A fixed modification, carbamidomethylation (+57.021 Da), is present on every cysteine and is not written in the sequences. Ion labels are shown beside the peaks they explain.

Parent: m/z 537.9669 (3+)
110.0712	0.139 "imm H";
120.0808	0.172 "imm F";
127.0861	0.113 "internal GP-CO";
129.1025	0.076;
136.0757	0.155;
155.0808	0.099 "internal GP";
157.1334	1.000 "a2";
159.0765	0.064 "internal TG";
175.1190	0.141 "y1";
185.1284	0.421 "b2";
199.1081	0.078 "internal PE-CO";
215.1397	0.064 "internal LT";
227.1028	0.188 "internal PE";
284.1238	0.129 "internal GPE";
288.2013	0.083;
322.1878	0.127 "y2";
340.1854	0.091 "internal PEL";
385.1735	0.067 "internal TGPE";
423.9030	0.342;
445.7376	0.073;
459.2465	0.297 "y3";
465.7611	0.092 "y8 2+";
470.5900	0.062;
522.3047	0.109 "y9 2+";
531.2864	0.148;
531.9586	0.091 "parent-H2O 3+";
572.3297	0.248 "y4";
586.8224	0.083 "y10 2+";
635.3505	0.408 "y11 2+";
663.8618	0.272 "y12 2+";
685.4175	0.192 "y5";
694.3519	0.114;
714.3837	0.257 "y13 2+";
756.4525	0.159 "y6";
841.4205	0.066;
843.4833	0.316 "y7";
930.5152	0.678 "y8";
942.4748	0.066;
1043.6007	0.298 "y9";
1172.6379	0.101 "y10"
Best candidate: ALTGPELSSALLHFR (prob. 99%)
Modified residues: none
Precursor error: +0.5 ppm
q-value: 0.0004
Cleavage: one end was not made by the enzyme
Stretches of unproven order: A1-L2

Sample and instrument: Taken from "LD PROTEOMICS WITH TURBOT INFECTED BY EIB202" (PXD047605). The sample was taken from Scophthalmus maximus. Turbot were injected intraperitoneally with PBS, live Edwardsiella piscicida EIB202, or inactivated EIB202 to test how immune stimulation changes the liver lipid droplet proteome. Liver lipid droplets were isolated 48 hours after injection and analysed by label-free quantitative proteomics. The sample was digested using trypsin. Acquired on Q Exactive HF with HCD.